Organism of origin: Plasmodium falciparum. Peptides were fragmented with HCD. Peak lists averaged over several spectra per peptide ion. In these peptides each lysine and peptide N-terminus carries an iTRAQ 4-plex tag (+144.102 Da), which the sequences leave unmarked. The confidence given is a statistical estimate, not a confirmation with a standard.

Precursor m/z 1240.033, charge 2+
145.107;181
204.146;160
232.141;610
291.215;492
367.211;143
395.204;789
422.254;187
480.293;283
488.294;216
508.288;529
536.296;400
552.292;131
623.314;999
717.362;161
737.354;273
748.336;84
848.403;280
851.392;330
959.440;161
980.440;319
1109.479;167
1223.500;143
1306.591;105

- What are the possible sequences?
  SYLDNNEENSEQM(+15.99)NDNMK
Confidence in the match: very strong

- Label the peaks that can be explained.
  623.314: b4; 395.204: b2; 232.141: b1; 508.288: b3; 291.215: y1; 536.296: y3; 851.392: b6; 980.440: b7; 480.293: a3; 848.403: y6-CH4SO; 737.354: b5; 422.254: y2; 145.107: intact tag; 1109.479: b8; 204.146: a1; 367.211: a2; 1306.591: y10-CH4SO; 748.336: y5-NH3